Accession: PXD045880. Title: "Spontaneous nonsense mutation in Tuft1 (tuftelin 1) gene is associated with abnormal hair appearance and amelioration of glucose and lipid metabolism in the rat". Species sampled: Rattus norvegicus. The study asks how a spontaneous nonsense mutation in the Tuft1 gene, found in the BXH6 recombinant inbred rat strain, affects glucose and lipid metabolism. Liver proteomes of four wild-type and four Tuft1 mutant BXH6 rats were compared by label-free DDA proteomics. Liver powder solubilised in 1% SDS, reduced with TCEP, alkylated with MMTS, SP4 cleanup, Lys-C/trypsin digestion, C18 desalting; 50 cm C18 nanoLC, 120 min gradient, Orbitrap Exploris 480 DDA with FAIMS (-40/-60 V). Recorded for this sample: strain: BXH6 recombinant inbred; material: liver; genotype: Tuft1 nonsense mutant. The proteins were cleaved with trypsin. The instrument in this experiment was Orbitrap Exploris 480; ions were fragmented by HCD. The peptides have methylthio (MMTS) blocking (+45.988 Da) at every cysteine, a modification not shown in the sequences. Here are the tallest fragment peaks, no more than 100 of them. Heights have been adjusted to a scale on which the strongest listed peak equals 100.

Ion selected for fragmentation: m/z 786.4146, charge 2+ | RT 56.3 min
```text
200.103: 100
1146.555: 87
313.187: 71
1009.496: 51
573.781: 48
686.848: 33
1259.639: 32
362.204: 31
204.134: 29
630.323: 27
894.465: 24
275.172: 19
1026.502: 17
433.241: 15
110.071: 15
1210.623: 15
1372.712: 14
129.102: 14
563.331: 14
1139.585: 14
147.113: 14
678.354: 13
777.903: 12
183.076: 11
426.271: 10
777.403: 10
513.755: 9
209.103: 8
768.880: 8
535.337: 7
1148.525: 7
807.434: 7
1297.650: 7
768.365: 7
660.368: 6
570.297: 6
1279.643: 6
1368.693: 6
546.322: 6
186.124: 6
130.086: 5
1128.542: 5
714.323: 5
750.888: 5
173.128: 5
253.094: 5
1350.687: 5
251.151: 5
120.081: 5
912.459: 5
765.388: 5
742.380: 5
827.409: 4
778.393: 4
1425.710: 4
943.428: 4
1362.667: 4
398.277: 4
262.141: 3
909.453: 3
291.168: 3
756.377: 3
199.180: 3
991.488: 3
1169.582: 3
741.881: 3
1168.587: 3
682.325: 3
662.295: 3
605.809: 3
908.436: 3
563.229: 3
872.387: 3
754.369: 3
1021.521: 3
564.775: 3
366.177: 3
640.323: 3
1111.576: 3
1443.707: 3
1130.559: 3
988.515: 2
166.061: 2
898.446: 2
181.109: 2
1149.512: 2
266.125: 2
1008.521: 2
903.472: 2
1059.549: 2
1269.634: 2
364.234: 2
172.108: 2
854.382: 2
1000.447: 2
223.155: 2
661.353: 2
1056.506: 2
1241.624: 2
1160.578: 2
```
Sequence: AQIIHDSFNLASAGK 99%
Modifications: none
Calculated monoisotopic mass: 1570.8104 Da
Explained intensity: 83%
Organism: Rattus norvegicus
Neutral mass: 1570.815 Da
Residues the ladder does not order: none
Matched peaks: imm. H = 110.071, imm. F = 120.081, y1-H2O = 129.102, y1-NH3 = 130.086, y1 = 147.113, a2 = 172.108, b2-NH3 = 183.076, y2-H2O = 186.124, b2 = 200.103, y2 = 204.134, internal-IH-CO = 223.155, internal-IH = 251.151, internal-HD = 253.094, y3 = 275.172, b3 = 313.187, y4 = 362.204, internal-IIH = 364.234, internal-IHD = 366.177, a4 = 398.277, b4 = 426.271, y5 = 433.241, b9++ = 513.755, a5 = 535.337, y6 = 546.322, b5 = 563.331, y11-H2O++ = 564.775, b10++ = 570.297, y11++ = 573.781, b11++ = 605.809, y12++ = 630.323, b12-H2O++ = 640.323, y7 = 660.368, b6 = 678.354, y14-NH3++ = 742.380, y14++ = 750.888, b7 = 765.388, parent-H2O++ = 777.403, parent-NH3++ = 777.903, y8 = 807.434, y9 = 894.465, b8 = 912.459, y10-H2O = 991.488, y10 = 1009.496, b9 = 1026.502, y11-H2O = 1128.542, b10 = 1139.585, y11 = 1146.555, b11 = 1210.623, y12-H2O = 1241.624, y12 = 1259.639, b12-H2O = 1279.643, b12 = 1297.650, b13-H2O = 1350.687, b13 = 1368.693, y13 = 1372.712, b14 = 1425.710